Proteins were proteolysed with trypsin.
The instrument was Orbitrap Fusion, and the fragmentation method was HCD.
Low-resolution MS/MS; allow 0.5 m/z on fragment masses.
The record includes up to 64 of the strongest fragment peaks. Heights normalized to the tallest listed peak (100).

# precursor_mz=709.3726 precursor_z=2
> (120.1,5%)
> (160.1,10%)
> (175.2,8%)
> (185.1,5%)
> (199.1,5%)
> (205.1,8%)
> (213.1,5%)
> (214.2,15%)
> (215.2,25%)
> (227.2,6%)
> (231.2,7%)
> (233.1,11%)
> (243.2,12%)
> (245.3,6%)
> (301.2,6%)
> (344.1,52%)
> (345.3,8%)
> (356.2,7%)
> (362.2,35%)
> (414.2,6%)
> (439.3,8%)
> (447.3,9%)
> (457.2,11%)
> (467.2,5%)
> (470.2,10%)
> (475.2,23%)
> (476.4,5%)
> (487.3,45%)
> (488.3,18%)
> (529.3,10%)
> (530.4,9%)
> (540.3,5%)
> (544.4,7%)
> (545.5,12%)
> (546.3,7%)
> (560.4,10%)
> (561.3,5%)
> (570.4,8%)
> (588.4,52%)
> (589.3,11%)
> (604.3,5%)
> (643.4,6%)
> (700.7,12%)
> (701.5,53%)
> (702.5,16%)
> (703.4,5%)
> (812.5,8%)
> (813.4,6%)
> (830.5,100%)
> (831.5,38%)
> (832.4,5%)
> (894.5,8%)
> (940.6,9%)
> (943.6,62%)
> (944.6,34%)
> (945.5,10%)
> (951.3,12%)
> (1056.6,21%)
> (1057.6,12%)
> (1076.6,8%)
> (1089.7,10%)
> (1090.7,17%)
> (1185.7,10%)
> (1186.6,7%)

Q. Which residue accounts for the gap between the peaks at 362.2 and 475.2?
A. The separation is 113.0, consistent with leucine or isoleucine (L/I) at residue mass 113.1.

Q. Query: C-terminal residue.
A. Arginine, i.e. R.

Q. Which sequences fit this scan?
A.
1. MTELLELTPQSR (prob. 99%)

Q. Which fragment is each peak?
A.
830.5	y7+
943.6	y8+
701.5	y6+
344.1	b3-H2O+
588.4	y5+ or b5+
487.3	y4+
831.5	y7+ iso1
362.2	b3+
944.6	y8+ iso1
215.2	b2-H2O+
475.2	b4+
1056.6	y9+
488.3	y4+ iso1
702.5	y6+ iso1
700.7	precursor-H2O++
1057.6	y9+ iso1
233.1	b2+
457.2	b4-H2O+
1185.7	y10+
560.4	a5+
470.2	y4-NH3+
447.3	a4+
812.5	b7-H2O+ or y7-H2O+
570.4	b5-H2O+ or y5-H2O+
205.1	a2+
175.2	y1+
1186.6	y10+ iso1
245.3	y2-NH3+
476.4	b4+ iso1